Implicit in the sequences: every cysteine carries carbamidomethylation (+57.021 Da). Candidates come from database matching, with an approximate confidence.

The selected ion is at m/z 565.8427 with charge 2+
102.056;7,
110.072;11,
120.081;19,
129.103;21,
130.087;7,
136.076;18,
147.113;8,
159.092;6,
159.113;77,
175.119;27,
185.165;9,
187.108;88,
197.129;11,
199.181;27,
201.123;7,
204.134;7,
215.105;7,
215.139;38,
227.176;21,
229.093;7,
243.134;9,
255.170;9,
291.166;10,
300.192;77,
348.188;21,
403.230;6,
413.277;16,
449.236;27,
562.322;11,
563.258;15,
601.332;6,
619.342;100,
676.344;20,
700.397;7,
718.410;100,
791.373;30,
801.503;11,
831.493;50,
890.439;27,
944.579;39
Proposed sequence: SVLLVGLTGSGK
Chance of being right: 99%
Alternative assignments: nothing close
Theoretical neutral mass: 1129.6707 Da
Precursor error: +0.2 ppm
Matched intensity: 76%
Bond coverage: 10 of 11
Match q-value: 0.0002
Species: Trypanosoma brucei
Measured neutral mass: 1129.671 Da
Residues whose order the peaks leave open: S1-V2
Peak annotations:
mz,ion
619.34,y7
718.41,y8
187.11,b2
300.19,b3
159.11,a2
831.49,y9
944.58,y10
215.14,internal-LT
449.24,y5
199.18,internal-LL-CO
129.10,y1-H2O
227.18,internal-LL
348.19,y4
413.28,b4
197.13,internal-LT-H2O
562.32,y6
291.17,y3
147.11,y1
700.40,y8-H2O
130.09,y1-NH3
204.13,y2
601.33,y7-H2O

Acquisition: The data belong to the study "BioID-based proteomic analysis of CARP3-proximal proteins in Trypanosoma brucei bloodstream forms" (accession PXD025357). Biological source: Trypanosoma brucei. BioID streptavidin enrichment; short SDS-PAGE single band, reduction, alkylation, in-gel trypsin digest; nanoLC C18 108 min gradient on Q Exactive, positive mode, top-12 data-dependent HCD. Experimental condition: material: cells; time: bloodstream form. The proteins had been digested by trypsin. Instrument: Q Exactive. Multiply charged fragments may be listed at their singly charged m/z, since the data were charge-deconvoluted.